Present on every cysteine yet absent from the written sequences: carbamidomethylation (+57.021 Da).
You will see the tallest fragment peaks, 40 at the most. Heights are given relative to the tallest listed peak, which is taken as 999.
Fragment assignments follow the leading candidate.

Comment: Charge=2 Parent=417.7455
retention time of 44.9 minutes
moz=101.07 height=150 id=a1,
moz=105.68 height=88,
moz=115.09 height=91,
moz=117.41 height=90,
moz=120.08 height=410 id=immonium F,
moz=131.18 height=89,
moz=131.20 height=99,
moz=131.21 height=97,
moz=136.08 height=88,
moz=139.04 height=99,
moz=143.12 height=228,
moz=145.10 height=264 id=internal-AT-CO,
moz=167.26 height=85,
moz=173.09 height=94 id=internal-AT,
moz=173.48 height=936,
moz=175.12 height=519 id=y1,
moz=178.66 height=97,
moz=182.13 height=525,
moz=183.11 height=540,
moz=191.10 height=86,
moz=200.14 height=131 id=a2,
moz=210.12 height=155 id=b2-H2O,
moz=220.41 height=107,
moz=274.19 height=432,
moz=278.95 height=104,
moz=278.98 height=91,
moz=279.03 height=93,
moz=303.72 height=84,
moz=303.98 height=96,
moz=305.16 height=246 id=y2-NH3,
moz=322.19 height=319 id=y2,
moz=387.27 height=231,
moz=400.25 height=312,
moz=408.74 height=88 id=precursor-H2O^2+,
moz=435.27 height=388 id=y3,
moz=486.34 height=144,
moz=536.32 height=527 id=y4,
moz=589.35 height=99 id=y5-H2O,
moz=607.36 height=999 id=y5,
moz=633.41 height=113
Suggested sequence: QVATLFR
Conf.: 99%
Other contenders: none close
Modified residues: none | Formula: C38H63N11O10 | Monoisotopic mass: 833.4759 Da | Order not shown by the fragments: Q1-V2

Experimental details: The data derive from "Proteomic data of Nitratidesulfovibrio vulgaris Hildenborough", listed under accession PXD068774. Source organism: Nitratidesulfovibrio vulgaris str. Hildenborough. Experimental condition: strain: Hildenborough DSM 644; material: whole cell pellet; treatment: no sulfamethoxazole; dose: 0 µM; medium: hydrogen, acetate, sulfate; time: day 31, late stationary phase; extract: tryptic digest of crude extract. The peptides result from digestion with trypsin. Note that the data were acquired on Orbitrap Fusion with HCD fragmentation.